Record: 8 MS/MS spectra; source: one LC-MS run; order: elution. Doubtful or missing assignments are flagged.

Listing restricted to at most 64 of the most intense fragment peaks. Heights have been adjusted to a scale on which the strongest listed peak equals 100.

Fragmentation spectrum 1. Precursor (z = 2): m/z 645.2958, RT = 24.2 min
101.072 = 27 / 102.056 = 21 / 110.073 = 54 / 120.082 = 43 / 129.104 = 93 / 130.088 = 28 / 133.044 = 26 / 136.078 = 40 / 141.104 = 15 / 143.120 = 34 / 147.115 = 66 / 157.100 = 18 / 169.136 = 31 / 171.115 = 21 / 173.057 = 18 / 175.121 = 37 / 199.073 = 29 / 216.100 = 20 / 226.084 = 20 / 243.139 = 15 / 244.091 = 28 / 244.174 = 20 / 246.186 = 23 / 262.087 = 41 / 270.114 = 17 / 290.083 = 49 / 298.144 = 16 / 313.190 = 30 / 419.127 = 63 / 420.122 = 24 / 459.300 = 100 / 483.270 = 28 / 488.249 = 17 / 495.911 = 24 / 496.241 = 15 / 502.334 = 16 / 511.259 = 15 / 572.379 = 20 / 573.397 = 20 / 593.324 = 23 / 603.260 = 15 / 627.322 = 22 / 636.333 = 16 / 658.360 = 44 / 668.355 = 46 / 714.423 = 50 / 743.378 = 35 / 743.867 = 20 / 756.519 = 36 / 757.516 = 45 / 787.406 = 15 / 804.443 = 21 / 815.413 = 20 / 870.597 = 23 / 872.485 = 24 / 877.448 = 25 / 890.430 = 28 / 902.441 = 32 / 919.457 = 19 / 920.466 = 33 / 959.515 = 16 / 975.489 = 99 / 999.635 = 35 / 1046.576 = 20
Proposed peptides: {"DGNTDEPEWVK": 0.90}
Modifications: none
Formula: C55H80N14O22
Precursor neutral mass: 1288.577 Da
Peak annotations:
101.072 = 27 [unassigned] / 102.056 = 21 [Imm-E] / 110.073 = 54 [unassigned] / 120.082 = 43 [unassigned] / 129.104 = 93 [y1-H2O] / 130.088 = 28 [y1-NH3] / 133.044 = 26 [unassigned] / 136.078 = 40 [unassigned] / 141.104 = 15 [unassigned] / 143.120 = 34 [unassigned] / 147.115 = 66 [y1] / 157.100 = 18 [unassigned] / 169.136 = 31 [unassigned] / 171.115 = 21 [unassigned] / 173.057 = 18 [b2] / 175.121 = 37 [unassigned] / 199.073 = 29 [unassigned] / 216.100 = 20 [unassigned] / 226.084 = 20 [unassigned] / 243.139 = 15 [unassigned] / 244.091 = 28 [unassigned] / 244.174 = 20 [unassigned] / 246.186 = 23 [y2] / 262.087 = 41 [unassigned] / 270.114 = 17 [unassigned] / 290.083 = 49 [unassigned] / 298.144 = 16 [unassigned] / 313.190 = 30 [unassigned] / 419.127 = 63 [unassigned] / 420.122 = 24 [unassigned] / 459.300 = 100 [unassigned] / 483.270 = 28 [unassigned] / 488.249 = 17 [unassigned] / 495.911 = 24 [unassigned] / 496.241 = 15 [unassigned] / 502.334 = 16 [unassigned] / 511.259 = 15 [unassigned] / 572.379 = 20 [unassigned] / 573.397 = 20 [unassigned] / 593.324 = 23 [unassigned] / 603.260 = 15 [unassigned] / 627.322 = 22 [unassigned] / 636.333 = 16 [unassigned] / 658.360 = 44 [y5] / 668.355 = 46 [unassigned] / 714.423 = 50 [unassigned] / 743.378 = 35 [unassigned] / 743.867 = 20 [unassigned] / 756.519 = 36 [unassigned] / 757.516 = 45 [unassigned] / 787.406 = 15 [y6] / 804.443 = 21 [unassigned] / 815.413 = 20 [unassigned] / 870.597 = 23 [unassigned] / 872.485 = 24 [unassigned] / 877.448 = 25 [unassigned] / 890.430 = 28 [unassigned] / 902.441 = 32 [y7] / 919.457 = 19 [unassigned] / 920.466 = 33 [unassigned] / 959.515 = 16 [unassigned] / 975.489 = 99 [unassigned] / 999.635 = 35 [unassigned] / 1046.576 = 20 [unassigned]

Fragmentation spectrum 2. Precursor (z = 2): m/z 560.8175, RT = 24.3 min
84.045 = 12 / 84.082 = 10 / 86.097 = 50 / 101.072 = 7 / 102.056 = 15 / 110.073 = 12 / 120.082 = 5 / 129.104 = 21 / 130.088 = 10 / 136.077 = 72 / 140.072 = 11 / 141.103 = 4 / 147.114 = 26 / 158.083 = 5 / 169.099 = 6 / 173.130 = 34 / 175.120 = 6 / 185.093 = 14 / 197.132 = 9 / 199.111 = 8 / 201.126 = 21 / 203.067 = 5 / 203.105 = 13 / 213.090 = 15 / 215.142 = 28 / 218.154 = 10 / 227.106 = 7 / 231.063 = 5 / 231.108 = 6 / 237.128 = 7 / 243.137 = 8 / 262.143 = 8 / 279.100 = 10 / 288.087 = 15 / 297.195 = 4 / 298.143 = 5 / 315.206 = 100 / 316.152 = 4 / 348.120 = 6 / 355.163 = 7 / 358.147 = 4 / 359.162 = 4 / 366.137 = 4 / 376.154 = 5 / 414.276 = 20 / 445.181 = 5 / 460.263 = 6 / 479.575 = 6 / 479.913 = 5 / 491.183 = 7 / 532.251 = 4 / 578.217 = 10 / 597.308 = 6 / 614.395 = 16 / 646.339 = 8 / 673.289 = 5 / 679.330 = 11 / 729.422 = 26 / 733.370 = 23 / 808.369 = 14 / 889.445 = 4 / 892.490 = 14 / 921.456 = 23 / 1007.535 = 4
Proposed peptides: {"ISTTESIEIK": 0.30, "none of these": 0.70}
Precursor neutral mass: 1119.620 Da
Peak annotations:
84.045 = 12 [Imm-E-H2O] / 84.082 = 10 [Imm-K-NH3] / 86.097 = 50 [Imm-L/I] / 101.072 = 7 [unassigned] / 102.056 = 15 [Imm-E] / 110.073 = 12 [unassigned] / 120.082 = 5 [unassigned] / 129.104 = 21 [y1-H2O] / 130.088 = 10 [y1-NH3] / 136.077 = 72 [unassigned] / 140.072 = 11 [unassigned] / 141.103 = 4 [unassigned] / 147.114 = 26 [y1] / 158.083 = 5 [unassigned] / 169.099 = 6 [unassigned] / 173.130 = 34 [a2] / 175.120 = 6 [unassigned] / 185.093 = 14 [unassigned] / 197.132 = 9 [unassigned] / 199.111 = 8 [unassigned] / 201.126 = 21 [b2] / 203.067 = 5 [unassigned] / 203.105 = 13 [unassigned] / 213.090 = 15 [unassigned] / 215.142 = 28 [unassigned] / 218.154 = 10 [unassigned] / 227.106 = 7 [unassigned] / 231.063 = 5 [unassigned] / 231.108 = 6 [unassigned] / 237.128 = 7 [unassigned] / 243.137 = 8 [unassigned] / 262.143 = 8 [unassigned] / 279.100 = 10 [unassigned] / 288.087 = 15 [unassigned] / 297.195 = 4 [unassigned] / 298.143 = 5 [unassigned] / 315.206 = 100 [unassigned] / 316.152 = 4 [unassigned] / 348.120 = 6 [unassigned] / 355.163 = 7 [unassigned] / 358.147 = 4 [unassigned] / 359.162 = 4 [unassigned] / 366.137 = 4 [unassigned] / 376.154 = 5 [unassigned] / 414.276 = 20 [unassigned] / 445.181 = 5 [unassigned] / 460.263 = 6 [unassigned] / 479.575 = 6 [unassigned] / 479.913 = 5 [unassigned] / 491.183 = 7 [unassigned] / 532.251 = 4 [b5] / 578.217 = 10 [unassigned] / 597.308 = 6 [unassigned] / 614.395 = 16 [unassigned] / 646.339 = 8 [unassigned] / 673.289 = 5 [unassigned] / 679.330 = 11 [unassigned] / 729.422 = 26 [unassigned] / 733.370 = 23 [unassigned] / 808.369 = 14 [unassigned] / 889.445 = 4 [unassigned] / 892.490 = 14 [unassigned] / 921.456 = 23 [unassigned] / 1007.535 = 4 [y9]

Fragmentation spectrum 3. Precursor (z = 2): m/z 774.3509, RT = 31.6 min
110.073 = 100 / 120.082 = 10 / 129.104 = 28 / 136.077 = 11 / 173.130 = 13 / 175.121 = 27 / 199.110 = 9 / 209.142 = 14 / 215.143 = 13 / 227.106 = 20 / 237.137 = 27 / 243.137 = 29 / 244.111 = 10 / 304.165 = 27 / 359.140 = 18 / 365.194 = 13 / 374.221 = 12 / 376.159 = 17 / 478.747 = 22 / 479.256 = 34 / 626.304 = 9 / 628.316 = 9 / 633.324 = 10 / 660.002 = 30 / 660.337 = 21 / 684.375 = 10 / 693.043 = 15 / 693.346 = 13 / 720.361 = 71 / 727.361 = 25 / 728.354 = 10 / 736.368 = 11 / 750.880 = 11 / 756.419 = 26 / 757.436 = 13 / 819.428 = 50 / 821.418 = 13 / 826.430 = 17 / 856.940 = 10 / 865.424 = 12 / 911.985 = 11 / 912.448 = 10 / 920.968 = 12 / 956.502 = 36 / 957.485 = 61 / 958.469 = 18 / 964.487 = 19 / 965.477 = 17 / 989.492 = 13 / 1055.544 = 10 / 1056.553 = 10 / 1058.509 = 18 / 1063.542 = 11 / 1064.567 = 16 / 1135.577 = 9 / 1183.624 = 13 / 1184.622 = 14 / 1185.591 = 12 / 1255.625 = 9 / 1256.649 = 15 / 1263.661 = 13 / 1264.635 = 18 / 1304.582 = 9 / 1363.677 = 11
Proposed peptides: {"GWDMTMVTHDQAR": 0.95}
Modifications: none
Formula: C64H98N20O21S2
Precursor neutral mass: 1546.687 Da
Peak annotations:
110.073 = 100 [Imm-H] / 120.082 = 10 [unassigned] / 129.104 = 28 [unassigned] / 136.077 = 11 [unassigned] / 173.130 = 13 [unassigned] / 175.121 = 27 [y1] / 199.110 = 9 [unassigned] / 209.142 = 14 [unassigned] / 215.143 = 13 [unassigned] / 227.106 = 20 [unassigned] / 237.137 = 27 [unassigned] / 243.137 = 29 [unassigned] / 244.111 = 10 [b2] / 304.165 = 27 [unassigned] / 359.140 = 18 [b3] / 365.194 = 13 [unassigned] / 374.221 = 12 [y3] / 376.159 = 17 [unassigned] / 478.747 = 22 [unassigned] / 479.256 = 34 [unassigned] / 626.304 = 9 [y5] / 628.316 = 9 [unassigned] / 633.324 = 10 [unassigned] / 660.002 = 30 [unassigned] / 660.337 = 21 [unassigned] / 684.375 = 10 [unassigned] / 693.043 = 15 [unassigned] / 693.346 = 13 [unassigned] / 720.361 = 71 [unassigned] / 727.361 = 25 [y6] / 728.354 = 10 [unassigned] / 736.368 = 11 [unassigned] / 750.880 = 11 [unassigned] / 756.419 = 26 [unassigned] / 757.436 = 13 [unassigned] / 819.428 = 50 [unassigned] / 821.418 = 13 [unassigned] / 826.430 = 17 [y7] / 856.940 = 10 [unassigned] / 865.424 = 12 [unassigned] / 911.985 = 11 [unassigned] / 912.448 = 10 [unassigned] / 920.968 = 12 [unassigned] / 956.502 = 36 [unassigned] / 957.485 = 61 [y8] / 958.469 = 18 [unassigned] / 964.487 = 19 [unassigned] / 965.477 = 17 [unassigned] / 989.492 = 13 [unassigned] / 1055.544 = 10 [unassigned] / 1056.553 = 10 [unassigned] / 1058.509 = 18 [y9] / 1063.542 = 11 [unassigned] / 1064.567 = 16 [unassigned] / 1135.577 = 9 [unassigned] / 1183.624 = 13 [unassigned] / 1184.622 = 14 [unassigned] / 1185.591 = 12 [unassigned] / 1255.625 = 9 [unassigned] / 1256.649 = 15 [unassigned] / 1263.661 = 13 [unassigned] / 1264.635 = 18 [unassigned] / 1304.582 = 9 [y11] / 1363.677 = 11 [unassigned]

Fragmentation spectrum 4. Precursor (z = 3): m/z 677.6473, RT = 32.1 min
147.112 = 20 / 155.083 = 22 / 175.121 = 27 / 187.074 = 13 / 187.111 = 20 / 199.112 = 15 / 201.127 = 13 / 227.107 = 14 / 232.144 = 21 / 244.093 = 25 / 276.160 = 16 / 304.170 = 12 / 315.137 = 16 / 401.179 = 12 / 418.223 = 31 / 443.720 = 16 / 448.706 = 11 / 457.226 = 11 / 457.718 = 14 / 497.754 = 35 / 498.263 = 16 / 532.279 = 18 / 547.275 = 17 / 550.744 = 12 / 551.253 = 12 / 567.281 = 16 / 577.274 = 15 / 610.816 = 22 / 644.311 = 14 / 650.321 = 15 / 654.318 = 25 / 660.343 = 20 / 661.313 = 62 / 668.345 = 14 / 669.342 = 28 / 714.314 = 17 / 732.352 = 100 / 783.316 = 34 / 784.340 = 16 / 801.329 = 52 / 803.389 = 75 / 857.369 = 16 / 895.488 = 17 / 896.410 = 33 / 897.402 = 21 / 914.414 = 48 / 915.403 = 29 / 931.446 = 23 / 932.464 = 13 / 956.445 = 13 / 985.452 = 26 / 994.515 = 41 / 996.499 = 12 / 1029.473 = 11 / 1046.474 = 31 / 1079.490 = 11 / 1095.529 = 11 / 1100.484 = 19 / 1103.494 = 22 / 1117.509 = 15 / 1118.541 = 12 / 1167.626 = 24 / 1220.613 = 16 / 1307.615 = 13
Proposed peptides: {"FGHGAEDSLADQAANEWGR": 0.99}
Modifications: none
Formula: C86H123N27O31
Precursor neutral mass: 2029.920 Da
Peak annotations:
147.112 = 20 [unassigned] / 155.083 = 22 [unassigned] / 175.121 = 27 [y1] / 187.074 = 13 [internal AD] / 187.111 = 20 [unassigned] / 199.112 = 15 [unassigned] / 201.127 = 13 [internal SL] / 227.107 = 14 [unassigned] / 232.144 = 21 [y2] / 244.093 = 25 [unassigned] / 276.160 = 16 [unassigned] / 304.170 = 12 [unassigned] / 315.137 = 16 [unassigned] / 401.179 = 12 [unassigned] / 418.223 = 31 [y3] / 443.720 = 16 [unassigned] / 448.706 = 11 [b9-H2O++] / 457.226 = 11 [y8-H2O++] / 457.718 = 14 [y8-NH3++] / 497.754 = 35 [unassigned] / 498.263 = 16 [unassigned] / 532.279 = 18 [unassigned] / 547.275 = 17 [y4] / 550.744 = 12 [b11++] / 551.253 = 12 [unassigned] / 567.281 = 16 [unassigned] / 577.274 = 15 [unassigned] / 610.816 = 22 [unassigned] / 644.311 = 14 [unassigned] / 650.321 = 15 [y12-H2O++] / 654.318 = 25 [unassigned] / 660.343 = 20 [unassigned] / 661.313 = 62 [y5] / 668.345 = 14 [unassigned] / 669.342 = 28 [unassigned] / 714.314 = 17 [unassigned] / 732.352 = 100 [y6] / 783.316 = 34 [b8-H2O] / 784.340 = 16 [unassigned] / 801.329 = 52 [b8] / 803.389 = 75 [y7] / 857.369 = 16 [unassigned] / 895.488 = 17 [unassigned] / 896.410 = 33 [b9-H2O] / 897.402 = 21 [unassigned] / 914.414 = 48 [b9] / 915.403 = 29 [unassigned] / 931.446 = 23 [y8] / 932.464 = 13 [unassigned] / 956.445 = 13 [unassigned] / 985.452 = 26 [b10] / 994.515 = 41 [unassigned] / 996.499 = 12 [unassigned] / 1029.473 = 11 [unassigned] / 1046.474 = 31 [y9] / 1079.490 = 11 [unassigned] / 1095.529 = 11 [unassigned] / 1100.484 = 19 [b11] / 1103.494 = 22 [unassigned] / 1117.509 = 15 [y10] / 1118.541 = 12 [unassigned] / 1167.626 = 24 [unassigned] / 1220.613 = 16 [unassigned] / 1307.615 = 13 [unassigned]

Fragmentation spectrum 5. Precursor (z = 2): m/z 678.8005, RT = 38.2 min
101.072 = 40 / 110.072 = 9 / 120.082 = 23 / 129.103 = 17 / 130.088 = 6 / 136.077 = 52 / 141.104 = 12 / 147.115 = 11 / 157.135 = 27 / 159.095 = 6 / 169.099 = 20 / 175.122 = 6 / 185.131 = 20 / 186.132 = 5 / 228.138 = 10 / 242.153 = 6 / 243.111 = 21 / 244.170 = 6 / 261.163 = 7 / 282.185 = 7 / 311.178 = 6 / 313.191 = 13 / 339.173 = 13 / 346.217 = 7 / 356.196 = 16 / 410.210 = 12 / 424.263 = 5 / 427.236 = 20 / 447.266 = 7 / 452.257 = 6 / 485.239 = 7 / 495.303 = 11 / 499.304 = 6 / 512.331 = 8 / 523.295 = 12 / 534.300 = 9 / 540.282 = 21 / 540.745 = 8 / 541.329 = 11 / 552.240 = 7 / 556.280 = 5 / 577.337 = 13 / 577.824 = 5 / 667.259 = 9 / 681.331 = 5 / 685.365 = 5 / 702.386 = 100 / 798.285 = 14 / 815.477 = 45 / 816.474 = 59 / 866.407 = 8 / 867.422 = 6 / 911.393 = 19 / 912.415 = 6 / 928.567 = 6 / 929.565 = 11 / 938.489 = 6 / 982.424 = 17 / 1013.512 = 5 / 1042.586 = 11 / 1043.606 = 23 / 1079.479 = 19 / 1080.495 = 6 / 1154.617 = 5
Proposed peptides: {"GGYPALMDC(+57.02)MNK": 0.95}
Modifications: carbamidomethylation on C9
Formula: C56H89N15O18S3
Precursor neutral mass: 1355.586 Da
Peak annotations:
101.072 = 40 [unassigned] / 110.072 = 9 [unassigned] / 120.082 = 23 [unassigned] / 129.103 = 17 [y1-H2O] / 130.088 = 6 [y1-NH3] / 136.077 = 52 [Imm-Y] / 141.104 = 12 [unassigned] / 147.115 = 11 [y1] / 157.135 = 27 [unassigned] / 159.095 = 6 [unassigned] / 169.099 = 20 [unassigned] / 175.122 = 6 [unassigned] / 185.131 = 20 [unassigned] / 186.132 = 5 [unassigned] / 228.138 = 10 [unassigned] / 242.153 = 6 [unassigned] / 243.111 = 21 [unassigned] / 244.170 = 6 [unassigned] / 261.163 = 7 [y2] / 282.185 = 7 [unassigned] / 311.178 = 6 [unassigned] / 313.191 = 13 [unassigned] / 339.173 = 13 [unassigned] / 346.217 = 7 [unassigned] / 356.196 = 16 [unassigned] / 410.210 = 12 [unassigned] / 424.263 = 5 [unassigned] / 427.236 = 20 [unassigned] / 447.266 = 7 [unassigned] / 452.257 = 6 [unassigned] / 485.239 = 7 [unassigned] / 495.303 = 11 [unassigned] / 499.304 = 6 [unassigned] / 512.331 = 8 [unassigned] / 523.295 = 12 [unassigned] / 534.300 = 9 [unassigned] / 540.282 = 21 [unassigned] / 540.745 = 8 [unassigned] / 541.329 = 11 [unassigned] / 552.240 = 7 [y4] / 556.280 = 5 [unassigned] / 577.337 = 13 [unassigned] / 577.824 = 5 [unassigned] / 667.259 = 9 [y5] / 681.331 = 5 [unassigned] / 685.365 = 5 [unassigned] / 702.386 = 100 [unassigned] / 798.285 = 14 [unassigned] / 815.477 = 45 [unassigned] / 816.474 = 59 [unassigned] / 866.407 = 8 [unassigned] / 867.422 = 6 [unassigned] / 911.393 = 19 [y7] / 912.415 = 6 [unassigned] / 928.567 = 6 [unassigned] / 929.565 = 11 [unassigned] / 938.489 = 6 [unassigned] / 982.424 = 17 [y8] / 1013.512 = 5 [unassigned] / 1042.586 = 11 [unassigned] / 1043.606 = 23 [unassigned] / 1079.479 = 19 [y9] / 1080.495 = 6 [unassigned] / 1154.617 = 5 [unassigned]

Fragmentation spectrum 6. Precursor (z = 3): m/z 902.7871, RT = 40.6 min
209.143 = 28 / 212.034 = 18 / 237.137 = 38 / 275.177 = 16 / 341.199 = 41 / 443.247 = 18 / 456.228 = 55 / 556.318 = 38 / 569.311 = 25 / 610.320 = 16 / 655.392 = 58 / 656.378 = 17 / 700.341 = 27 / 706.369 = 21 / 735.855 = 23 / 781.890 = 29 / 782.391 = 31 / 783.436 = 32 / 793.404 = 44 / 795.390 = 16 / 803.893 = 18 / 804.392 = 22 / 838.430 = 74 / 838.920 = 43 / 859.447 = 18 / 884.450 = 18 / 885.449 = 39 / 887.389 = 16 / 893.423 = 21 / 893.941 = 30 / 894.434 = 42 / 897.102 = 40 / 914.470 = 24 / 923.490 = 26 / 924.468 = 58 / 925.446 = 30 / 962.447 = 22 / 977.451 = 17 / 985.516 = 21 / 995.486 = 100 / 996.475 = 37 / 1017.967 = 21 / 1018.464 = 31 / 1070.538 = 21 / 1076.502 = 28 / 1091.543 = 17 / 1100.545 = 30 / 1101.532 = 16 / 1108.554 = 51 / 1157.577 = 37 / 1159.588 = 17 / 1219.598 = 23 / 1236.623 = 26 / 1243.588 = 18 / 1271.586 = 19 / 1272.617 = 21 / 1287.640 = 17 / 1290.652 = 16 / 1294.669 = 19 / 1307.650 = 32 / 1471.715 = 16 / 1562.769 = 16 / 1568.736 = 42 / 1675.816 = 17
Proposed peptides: {"KENALVQMADGNQAQLAMSHLN(+0.98)GHK": 0.98}
Modifications: deamidation on N22
Formula: C112H184N36O38S2
Precursor neutral mass: 2705.339 Da
Peak annotations:
209.143 = 28 [unassigned] / 212.034 = 18 [unassigned] / 237.137 = 38 [unassigned] / 275.177 = 16 [unassigned] / 341.199 = 41 [y3] / 443.247 = 18 [unassigned] / 456.228 = 55 [y4] / 556.318 = 38 [b5] / 569.311 = 25 [y5] / 610.320 = 16 [unassigned] / 655.392 = 58 [b6] / 656.378 = 17 [unassigned] / 700.341 = 27 [b13++] / 706.369 = 21 [y6] / 735.855 = 23 [b14++] / 781.890 = 29 [unassigned] / 782.391 = 31 [unassigned] / 783.436 = 32 [b7] / 793.404 = 44 [y7] / 795.390 = 16 [y15-NH3++] / 803.893 = 18 [y15++] / 804.392 = 22 [y15++ M+1] / 838.430 = 74 [unassigned] / 838.920 = 43 [unassigned] / 859.447 = 18 [unassigned] / 884.450 = 18 [unassigned] / 885.449 = 39 [unassigned] / 887.389 = 16 [unassigned] / 893.423 = 21 [unassigned] / 893.941 = 30 [unassigned] / 894.434 = 42 [unassigned] / 897.102 = 40 [precursor-NH3+++] / 914.470 = 24 [b8] / 923.490 = 26 [unassigned] / 924.468 = 58 [unassigned] / 925.446 = 30 [unassigned] / 962.447 = 22 [y18++] / 977.451 = 17 [y9-H2O] / 985.516 = 21 [b9] / 995.486 = 100 [y9] / 996.475 = 37 [unassigned] / 1017.967 = 21 [y19-NH3++] / 1018.464 = 31 [y19-NH3++ M+1] / 1070.538 = 21 [unassigned] / 1076.502 = 28 [unassigned] / 1091.543 = 17 [y10-NH3] / 1100.545 = 30 [b10] / 1101.532 = 16 [unassigned] / 1108.554 = 51 [y10] / 1157.577 = 37 [b11] / 1159.588 = 17 [unassigned] / 1219.598 = 23 [y11-NH3] / 1236.623 = 26 [y11] / 1243.588 = 18 [unassigned] / 1271.586 = 19 [b12] / 1272.617 = 21 [unassigned] / 1287.640 = 17 [unassigned] / 1290.652 = 16 [y12-NH3] / 1294.669 = 19 [unassigned] / 1307.650 = 32 [y12] / 1471.715 = 16 [unassigned] / 1562.769 = 16 [unassigned] / 1568.736 = 42 [unassigned] / 1675.816 = 17 [unassigned]

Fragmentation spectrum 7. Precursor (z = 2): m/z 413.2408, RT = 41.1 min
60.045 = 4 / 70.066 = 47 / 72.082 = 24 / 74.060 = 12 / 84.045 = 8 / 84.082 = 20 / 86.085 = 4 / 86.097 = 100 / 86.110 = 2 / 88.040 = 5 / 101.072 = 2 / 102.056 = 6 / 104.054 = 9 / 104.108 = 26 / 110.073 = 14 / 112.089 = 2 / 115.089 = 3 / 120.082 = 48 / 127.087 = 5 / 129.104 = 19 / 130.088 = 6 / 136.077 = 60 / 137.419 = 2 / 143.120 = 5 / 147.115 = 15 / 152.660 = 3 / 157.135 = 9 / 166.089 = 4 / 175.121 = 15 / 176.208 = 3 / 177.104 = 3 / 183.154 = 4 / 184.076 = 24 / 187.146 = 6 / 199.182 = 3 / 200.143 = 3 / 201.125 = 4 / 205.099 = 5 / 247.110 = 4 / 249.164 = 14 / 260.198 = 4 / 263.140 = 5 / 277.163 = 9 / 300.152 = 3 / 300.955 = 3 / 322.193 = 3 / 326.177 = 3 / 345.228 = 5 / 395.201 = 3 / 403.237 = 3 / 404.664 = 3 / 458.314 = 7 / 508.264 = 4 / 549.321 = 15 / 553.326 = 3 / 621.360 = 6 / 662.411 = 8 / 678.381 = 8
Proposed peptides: {"FGYILGR": 0.65, "none of these": 0.35}
Precursor neutral mass: 824.467 Da
Peak annotations:
60.045 = 4 [unassigned] / 70.066 = 47 [unassigned] / 72.082 = 24 [unassigned] / 74.060 = 12 [unassigned] / 84.045 = 8 [unassigned] / 84.082 = 20 [unassigned] / 86.085 = 4 [unassigned] / 86.097 = 100 [Imm-L/I] / 86.110 = 2 [unassigned] / 88.040 = 5 [unassigned] / 101.072 = 2 [unassigned] / 102.056 = 6 [unassigned] / 104.054 = 9 [unassigned] / 104.108 = 26 [unassigned] / 110.073 = 14 [unassigned] / 112.089 = 2 [Imm-R-NH3] / 115.089 = 3 [unassigned] / 120.082 = 48 [Imm-F] / 127.087 = 5 [unassigned] / 129.104 = 19 [unassigned] / 130.088 = 6 [unassigned] / 136.077 = 60 [Imm-Y] / 137.419 = 2 [unassigned] / 143.120 = 5 [unassigned] / 147.115 = 15 [unassigned] / 152.660 = 3 [unassigned] / 157.135 = 9 [unassigned] / 166.089 = 4 [unassigned] / 175.121 = 15 [y1] / 176.208 = 3 [unassigned] / 177.104 = 3 [a2] / 183.154 = 4 [unassigned] / 184.076 = 24 [unassigned] / 187.146 = 6 [unassigned] / 199.182 = 3 [unassigned] / 200.143 = 3 [unassigned] / 201.125 = 4 [unassigned] / 205.099 = 5 [b2] / 247.110 = 4 [unassigned] / 249.164 = 14 [unassigned] / 260.198 = 4 [unassigned] / 263.140 = 5 [unassigned] / 277.163 = 9 [unassigned] / 300.152 = 3 [unassigned] / 300.955 = 3 [unassigned] / 322.193 = 3 [unassigned] / 326.177 = 3 [unassigned] / 345.228 = 5 [y3] / 395.201 = 3 [unassigned] / 403.237 = 3 [unassigned] / 404.664 = 3 [unassigned] / 458.314 = 7 [y4] / 508.264 = 4 [unassigned] / 549.321 = 15 [unassigned] / 553.326 = 3 [unassigned] / 621.360 = 6 [unassigned] / 662.411 = 8 [unassigned] / 678.381 = 8 [unassigned]

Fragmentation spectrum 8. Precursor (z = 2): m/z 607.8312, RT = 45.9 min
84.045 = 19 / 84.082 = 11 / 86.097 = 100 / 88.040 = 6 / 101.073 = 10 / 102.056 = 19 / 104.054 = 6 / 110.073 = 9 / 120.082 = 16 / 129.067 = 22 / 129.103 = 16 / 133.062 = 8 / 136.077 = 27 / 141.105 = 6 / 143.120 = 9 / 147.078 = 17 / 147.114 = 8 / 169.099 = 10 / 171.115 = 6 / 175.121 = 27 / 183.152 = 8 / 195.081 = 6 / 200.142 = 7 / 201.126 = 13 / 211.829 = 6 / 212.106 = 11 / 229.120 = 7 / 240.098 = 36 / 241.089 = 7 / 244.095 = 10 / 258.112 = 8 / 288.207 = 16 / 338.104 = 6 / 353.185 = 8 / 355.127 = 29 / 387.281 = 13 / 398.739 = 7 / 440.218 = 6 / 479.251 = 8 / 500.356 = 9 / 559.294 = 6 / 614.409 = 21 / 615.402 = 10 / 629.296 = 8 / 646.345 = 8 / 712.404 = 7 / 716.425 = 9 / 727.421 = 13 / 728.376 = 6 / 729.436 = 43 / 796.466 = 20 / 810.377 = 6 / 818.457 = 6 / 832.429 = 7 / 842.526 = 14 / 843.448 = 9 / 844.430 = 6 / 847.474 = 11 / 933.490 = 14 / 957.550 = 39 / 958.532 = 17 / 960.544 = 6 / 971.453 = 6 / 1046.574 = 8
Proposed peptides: unknown
Precursor neutral mass: 1213.648 Da

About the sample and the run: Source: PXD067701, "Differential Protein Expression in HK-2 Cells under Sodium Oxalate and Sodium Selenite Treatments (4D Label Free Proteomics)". The sample was taken from Homo sapiens. Conditions of this sample: strain: HK-2; material: cells. Peptides were generated by digestion with trypsin. Spectra were recorded on Q Exactive using HCD fragmentation.